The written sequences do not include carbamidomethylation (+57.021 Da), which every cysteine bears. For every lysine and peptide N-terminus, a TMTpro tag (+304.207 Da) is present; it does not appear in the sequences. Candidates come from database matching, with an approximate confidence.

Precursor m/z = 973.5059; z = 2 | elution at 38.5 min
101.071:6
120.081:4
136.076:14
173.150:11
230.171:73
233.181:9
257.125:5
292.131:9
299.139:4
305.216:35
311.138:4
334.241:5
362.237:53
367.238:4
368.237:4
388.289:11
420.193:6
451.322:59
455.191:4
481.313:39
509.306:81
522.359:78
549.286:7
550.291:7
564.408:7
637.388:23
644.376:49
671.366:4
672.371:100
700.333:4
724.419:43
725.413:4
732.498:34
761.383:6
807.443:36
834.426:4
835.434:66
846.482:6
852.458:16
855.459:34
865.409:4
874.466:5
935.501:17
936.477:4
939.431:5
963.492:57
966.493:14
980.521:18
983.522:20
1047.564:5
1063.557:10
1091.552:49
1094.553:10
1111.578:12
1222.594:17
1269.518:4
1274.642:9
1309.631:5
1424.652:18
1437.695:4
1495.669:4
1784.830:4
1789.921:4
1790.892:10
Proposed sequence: GFYYQQMSDAK
Est. probability: 0.99
Error: +3.7 ppm
Explained intensity: 78%
Bonds covered: 10 of 10
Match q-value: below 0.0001
Source protein: Solute carrier family 7 member 14 (Slc7a14, Q8BXR1)
Protein positions: 728-738
Taxon: Mus musculus
Order not fixed by the main ion series: none
Peak identities: Q immonium (101.071), F immonium (120.081), Y immonium (136.076), int(QQ) (257.125), int(YQ) (292.131), intact tag (305.216), int(FY) (311.138), a1 (334.241), b1 (362.237), int(YQQ) (420.193), y1 (451.322), int(YYQ) (455.191), a2 (481.313), b2 (509.306), y2 (522.359), y3 (637.388), a3 (644.376), b3 (672.371), y4 (724.419), a4 (807.443), b4 (835.434), y5 (855.459), a5 (935.501), b5 (963.492), y6-NH3 (966.493), y6 (983.522), a6 (1063.557), b6 (1091.552), y7-NH3 (1094.553), y7 (1111.578), b7 (1222.594), y8 (1274.642), b8 (1309.631), b9 (1424.652), y9 (1437.695)

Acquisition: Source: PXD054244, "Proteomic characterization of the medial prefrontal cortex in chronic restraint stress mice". The sample material stems from Mus musculus. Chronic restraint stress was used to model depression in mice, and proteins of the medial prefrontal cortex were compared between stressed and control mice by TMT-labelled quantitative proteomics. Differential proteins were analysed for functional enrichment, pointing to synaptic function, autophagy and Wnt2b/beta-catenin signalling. The sample: material: medial prefrontal cortex. Proteolysis was carried out with trypsin. Analysis was carried out on Orbitrap Fusion Lumos.